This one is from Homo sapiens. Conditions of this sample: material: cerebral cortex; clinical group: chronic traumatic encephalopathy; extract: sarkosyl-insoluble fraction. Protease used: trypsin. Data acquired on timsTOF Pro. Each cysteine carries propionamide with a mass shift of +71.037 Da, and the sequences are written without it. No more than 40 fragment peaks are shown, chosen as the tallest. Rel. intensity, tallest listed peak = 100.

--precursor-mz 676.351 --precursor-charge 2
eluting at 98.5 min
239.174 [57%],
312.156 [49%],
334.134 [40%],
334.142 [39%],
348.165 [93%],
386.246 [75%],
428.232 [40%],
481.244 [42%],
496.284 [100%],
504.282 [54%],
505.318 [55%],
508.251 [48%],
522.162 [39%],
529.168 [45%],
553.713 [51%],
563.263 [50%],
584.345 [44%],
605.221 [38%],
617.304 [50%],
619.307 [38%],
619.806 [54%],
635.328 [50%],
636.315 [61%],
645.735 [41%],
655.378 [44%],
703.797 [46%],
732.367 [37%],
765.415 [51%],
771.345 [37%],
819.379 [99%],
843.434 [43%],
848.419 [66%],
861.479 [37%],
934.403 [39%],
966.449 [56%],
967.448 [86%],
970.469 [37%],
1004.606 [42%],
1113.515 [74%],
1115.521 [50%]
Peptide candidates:
1. (+26)-LVFFAEDVGSNK	very low
Precursor neutral mass: 1350.687 Da
Fragment ions: 819.379: y8; 386.246: b3; 1113.515: y10; 848.419: b7; 239.174: b2; 966.449: y9; 504.282: y5; 619.307: y6